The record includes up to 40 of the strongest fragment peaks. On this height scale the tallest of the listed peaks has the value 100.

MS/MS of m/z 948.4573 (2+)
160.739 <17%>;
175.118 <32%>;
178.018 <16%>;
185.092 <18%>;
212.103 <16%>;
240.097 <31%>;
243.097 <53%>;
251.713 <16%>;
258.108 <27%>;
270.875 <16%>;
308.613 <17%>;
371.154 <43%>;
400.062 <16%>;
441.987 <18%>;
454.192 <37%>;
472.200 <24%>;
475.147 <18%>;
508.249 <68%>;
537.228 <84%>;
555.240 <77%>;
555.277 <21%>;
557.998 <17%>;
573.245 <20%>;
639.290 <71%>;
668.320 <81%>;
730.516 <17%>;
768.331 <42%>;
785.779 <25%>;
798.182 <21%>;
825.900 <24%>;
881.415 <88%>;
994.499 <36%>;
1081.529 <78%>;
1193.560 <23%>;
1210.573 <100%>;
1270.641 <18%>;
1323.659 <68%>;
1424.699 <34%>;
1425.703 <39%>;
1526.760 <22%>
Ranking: {"[+42.0106]-AEQTTLESLLEMGFER": "99%"}
PTMs: acetylation on the N-terminus
Molecular formula: C81H130N20O30S
Precursor error: +1.0 ppm
Intensity explained: 70%
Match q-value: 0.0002
Residues whose order the peaks leave open: A1-E2, G13-E15
Fragment annotation:
y1 175.118
internal EQ-H2O 240.097
b2 243.097
internal EQ 258.108
b3 371.154
b4-H2O 454.192
b4 472.200
y4 508.249
b5-H2O 555.240
b5 573.245
y5 639.290
b6-H2O 668.320
y6 768.331
y7 881.415
y8 994.499
y9 1081.529
y10 1210.573
y11 1323.659
y12 1424.699
y12+i 1425.703

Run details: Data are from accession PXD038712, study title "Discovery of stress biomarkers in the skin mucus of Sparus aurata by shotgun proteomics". Derived from Sparus aurata. The sample: material: skin mucus; treatment: hypoxia. The proteins underwent trypsin digestion. Data acquired on Q Exactive.